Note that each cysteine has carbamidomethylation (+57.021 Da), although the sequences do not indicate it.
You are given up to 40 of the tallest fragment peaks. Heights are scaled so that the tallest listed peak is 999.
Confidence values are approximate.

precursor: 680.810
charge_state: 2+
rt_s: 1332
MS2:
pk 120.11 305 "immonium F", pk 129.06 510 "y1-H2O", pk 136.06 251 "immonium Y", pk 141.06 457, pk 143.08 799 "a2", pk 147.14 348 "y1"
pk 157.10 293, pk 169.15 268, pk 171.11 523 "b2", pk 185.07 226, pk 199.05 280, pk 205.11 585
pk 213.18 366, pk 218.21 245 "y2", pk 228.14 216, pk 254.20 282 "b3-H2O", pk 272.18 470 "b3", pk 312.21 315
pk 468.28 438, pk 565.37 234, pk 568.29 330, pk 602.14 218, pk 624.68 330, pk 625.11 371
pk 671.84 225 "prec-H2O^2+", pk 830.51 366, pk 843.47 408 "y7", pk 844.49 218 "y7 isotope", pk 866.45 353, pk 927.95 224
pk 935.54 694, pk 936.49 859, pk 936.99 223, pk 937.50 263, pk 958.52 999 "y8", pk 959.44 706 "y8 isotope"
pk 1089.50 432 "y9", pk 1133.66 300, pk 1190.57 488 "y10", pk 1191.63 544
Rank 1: AVTMDGEYFEAK (very high, 99%)
Modified residues: none; Formula: C60H89N13O21S; Calculated monoisotopic mass: 1359.6017 Da; Explained intensity: 45%; Cleavages seen: 6 of 11; Protein match: SMC domain protein (Nmar_0651, A9A3B8); Precursor neutral mass: 1359.605 Da; Residues the ladder does not order: A1-V2, G6-E10

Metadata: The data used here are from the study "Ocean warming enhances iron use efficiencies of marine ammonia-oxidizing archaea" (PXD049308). The biological material was derived from Nitrosopumilus maritimus SCM1. The sample: strain: SCM1; material: whole cells; medium: trace metal clean medium with 1 mM ammonia. Proteolysis: trypsin. Tandem mass spectra were obtained on Orbitrap Fusion. The fragment scans are low resolution (about ±0.5 m/z).